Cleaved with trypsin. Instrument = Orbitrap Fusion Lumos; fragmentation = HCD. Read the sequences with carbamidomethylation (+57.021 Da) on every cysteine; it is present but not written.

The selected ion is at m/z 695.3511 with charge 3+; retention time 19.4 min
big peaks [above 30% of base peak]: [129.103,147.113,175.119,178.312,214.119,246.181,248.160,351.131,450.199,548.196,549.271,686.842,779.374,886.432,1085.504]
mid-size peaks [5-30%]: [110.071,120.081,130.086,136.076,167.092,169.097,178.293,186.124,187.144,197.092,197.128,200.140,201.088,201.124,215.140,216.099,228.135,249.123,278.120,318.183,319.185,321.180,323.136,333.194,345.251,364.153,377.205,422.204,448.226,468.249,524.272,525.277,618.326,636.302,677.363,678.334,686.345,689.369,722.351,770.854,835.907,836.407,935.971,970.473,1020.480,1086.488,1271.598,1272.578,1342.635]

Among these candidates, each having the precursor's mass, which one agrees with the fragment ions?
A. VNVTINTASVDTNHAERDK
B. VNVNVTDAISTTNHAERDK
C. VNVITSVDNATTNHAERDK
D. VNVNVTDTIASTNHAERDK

A. Per candidate, the matched b and y ions number 13 for A, 6 for B, 7 for C and 6 for D.

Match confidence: firm, 99%
Peak annotations: 147.113 (y1) | 618.326 (y5) | 970.473 (y8) | 1085.504 (y9) | 1271.598 (y11) | 636.302 (y11 2+) | 1342.635 (y12) | 722.351 (y13 2+) | 779.374 (y14 2+) | 835.907 (y15 2+) | 886.432 (y16 2+) | 935.971 (y17 2+) | 214.119 (b2) | 129.103 (y1-H2O) | 130.086 (y1-NH3) | 770.854 (y14-NH3 2+) | 197.092 (b2-NH3) | 186.124 (a2) | 110.071 (imm(H)) | 836.407 (y15 2+ M+1)